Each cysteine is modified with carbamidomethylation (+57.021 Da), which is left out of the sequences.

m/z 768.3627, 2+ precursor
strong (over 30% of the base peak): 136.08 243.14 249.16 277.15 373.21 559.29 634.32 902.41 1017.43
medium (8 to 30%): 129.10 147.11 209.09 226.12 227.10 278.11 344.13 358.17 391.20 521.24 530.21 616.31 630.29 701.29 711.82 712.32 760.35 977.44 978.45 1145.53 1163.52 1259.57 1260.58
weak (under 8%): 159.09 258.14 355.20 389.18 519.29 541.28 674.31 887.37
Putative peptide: IYNKDPMDWPEK (prob. 99%)
Calculated mass: 1534.7126 Da
Error: -1.2 ppm
Share of listed intensity explained: 93%
Bonds covered: 10 of 11
From protein: Melanoma-associated antigen E1 (MAGEE1, Q9HCI5)
Protein positions: 675-686
Residues the ladder does not order: P6-M7
Labelled peaks: 902.41 = y7, 373.21 = y3, 559.29 = y4, 249.16 = a2, 634.32 = b5, 136.08 = imm(Y), 277.15 = b2, 1017.43 = y8, 243.14 = int. NK, 129.10 = y1-18, 1260.58 = b10, 1259.57 = y10, 712.32 = y11(2+) iso1, 358.17 = int. NKD, 630.29 = y10(2+), 1145.53 = y9, 711.82 = y11(2+), 391.20 = b3, 147.11 = y1, 977.44 = b8, 278.11 = int. YN, 521.24 = int. YNKD, 1163.52 = b9, 227.10 = int. PE, 530.21 = int. PMDW, 344.13 = int. DPM, 209.09 = int. PE-18, 616.31 = b5-18, 355.20 = y3-18, 674.31 = y5, 541.28 = y4-18, 258.14 = y2-18, 519.29 = b4, 159.09 = imm(W)

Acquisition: The sample material stems from Homo sapiens. Enzymatic digestion was performed using trypsin. Fragmented using HCD.